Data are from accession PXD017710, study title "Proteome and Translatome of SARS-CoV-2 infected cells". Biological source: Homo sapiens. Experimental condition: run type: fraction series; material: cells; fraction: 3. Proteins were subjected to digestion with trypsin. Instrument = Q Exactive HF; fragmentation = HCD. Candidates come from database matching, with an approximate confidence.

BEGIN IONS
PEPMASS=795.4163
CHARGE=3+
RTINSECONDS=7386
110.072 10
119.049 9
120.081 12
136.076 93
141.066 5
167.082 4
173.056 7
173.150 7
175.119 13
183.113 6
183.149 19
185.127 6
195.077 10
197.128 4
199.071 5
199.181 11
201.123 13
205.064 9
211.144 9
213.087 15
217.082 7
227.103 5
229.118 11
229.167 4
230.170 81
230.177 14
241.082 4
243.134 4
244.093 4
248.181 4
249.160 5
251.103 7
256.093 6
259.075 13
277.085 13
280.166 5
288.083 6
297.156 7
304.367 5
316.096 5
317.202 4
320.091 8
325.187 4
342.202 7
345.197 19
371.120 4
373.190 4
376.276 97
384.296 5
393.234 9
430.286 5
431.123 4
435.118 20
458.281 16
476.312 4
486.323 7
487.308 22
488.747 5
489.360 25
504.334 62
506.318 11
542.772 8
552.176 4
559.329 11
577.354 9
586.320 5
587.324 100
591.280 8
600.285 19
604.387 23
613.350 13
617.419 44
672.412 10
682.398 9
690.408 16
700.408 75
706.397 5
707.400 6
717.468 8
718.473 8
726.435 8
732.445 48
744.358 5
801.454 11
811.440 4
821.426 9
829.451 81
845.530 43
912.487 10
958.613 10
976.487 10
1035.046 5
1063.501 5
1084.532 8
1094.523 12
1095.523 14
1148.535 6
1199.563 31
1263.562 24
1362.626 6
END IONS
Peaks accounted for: 136.076 = Y immonium | 173.056 = internal GD | 201.123 = internal LD-CO | 205.064 = internal M[+15.9949]G | 229.118 = internal LD | 230.170 = tag ion | 243.134 = internal LE | 259.075 = internal EM[+15.9949]-H2O | 277.085 = internal EM[+15.9949] | 288.083 = internal GDD | 317.202 = a1 | 320.091 = internal M[+15.9949]GD | 342.202 = internal ILD | 345.197 = b1 | 376.276 = y1 | 430.286 = a2 | 435.118 = internal M[+15.9949]GDD | 458.281 = b2 | 486.323 = y2-H2O | 487.308 = y2-NH3 | 504.334 = y2 | 559.329 = a3 | 587.324 = b3 | 617.419 = y3 | 672.412 = a4 | 682.398 = b4-H2O | 700.408 = b4 | 732.445 = y4 | 801.454 = a5 | 811.440 = b5-H2O | 829.451 = b5 | 845.530 = y5 | 912.487 = b6-CH4SO | 958.613 = y6 | 976.487 = b6 | 1084.532 = b8-CH4SO | 1148.535 = b8 | 1199.563 = b9-CH4SO | 1263.562 = b9 | 1362.626 = b10-CH4SO
Sequence: [+229.1629]-DLELEM[+15.9949]GDDYILDLQK[+229.1629]
Assignment confidence: high
Lower-ranked matches: -
Modified residues: a TMT 6/10/11-plex tag on the N-terminus, oxidation on M6 and a TMT 6/10/11-plex tag on K16
Formula: C99[13C]8H172N20[15N]2O36S
Theoretical neutral mass: 2383.2234 Da
Precursor error: +1.5 ppm
Cleavages seen: 14 of 15
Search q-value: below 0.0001
Protein match: GTP-binding protein 4 (GTPBP4, Q9BZE4)
Residues: 400-415
Neutral mass: 2383.227 Da